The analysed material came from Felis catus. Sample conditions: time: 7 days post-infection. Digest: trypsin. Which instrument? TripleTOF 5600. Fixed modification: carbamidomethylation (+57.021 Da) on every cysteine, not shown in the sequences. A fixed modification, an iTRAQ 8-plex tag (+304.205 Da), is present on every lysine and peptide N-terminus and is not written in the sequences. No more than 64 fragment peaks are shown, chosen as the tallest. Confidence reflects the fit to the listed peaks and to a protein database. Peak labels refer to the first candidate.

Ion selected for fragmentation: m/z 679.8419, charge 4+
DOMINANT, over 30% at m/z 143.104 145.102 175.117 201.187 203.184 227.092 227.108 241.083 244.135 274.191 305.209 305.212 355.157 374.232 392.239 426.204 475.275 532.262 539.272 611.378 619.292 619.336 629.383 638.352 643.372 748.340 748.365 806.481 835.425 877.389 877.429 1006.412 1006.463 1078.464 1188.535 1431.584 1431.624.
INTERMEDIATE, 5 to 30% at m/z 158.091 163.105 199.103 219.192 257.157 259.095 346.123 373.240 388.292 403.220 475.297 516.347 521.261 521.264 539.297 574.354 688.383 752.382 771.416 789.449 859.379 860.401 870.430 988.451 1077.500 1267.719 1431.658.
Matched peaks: 175.117 (y1); 274.191 (y2); 403.220 (y3); 532.262 (y4); 619.292 (y5); 748.340 (y6); 877.389 (y7); 1006.412 (y8); 1431.624 (y12); 392.239 (b1); 539.272 (b2); 638.352 (b3); 752.382 (b4); 643.372 (b6++); 158.091 (y1-NH3); 257.157 (y2-NH3); 859.379 (y7-H2O); 475.275 (b2-CH4SO); 521.264 (b2-H2O); 688.383 (b4-CH4SO); 835.425 (b5-H2O); 1267.719 (b6-H2O); 346.123 (EES internal); 355.157 (PEQ internal); 305.209 (whole tag)
Interpretation: SM[+15.9949]VNTKPEQAEEESEEVR
Assignment confidence: 99%
Chemical formula: C98[13C]14H186N30[15N]2O43S
Calculated mass: 2715.3483 Da
Explained intensity: 46%
Cleavages seen: 13 of 17
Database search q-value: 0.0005
Source protein: Hsp90 co-chaperone Cdc37 (CDC37, A0ABI8AJE7)
Position in protein: 187-204
Taxon: Felis catus
Order not fixed by the main ion series: T5-K6, P7-A10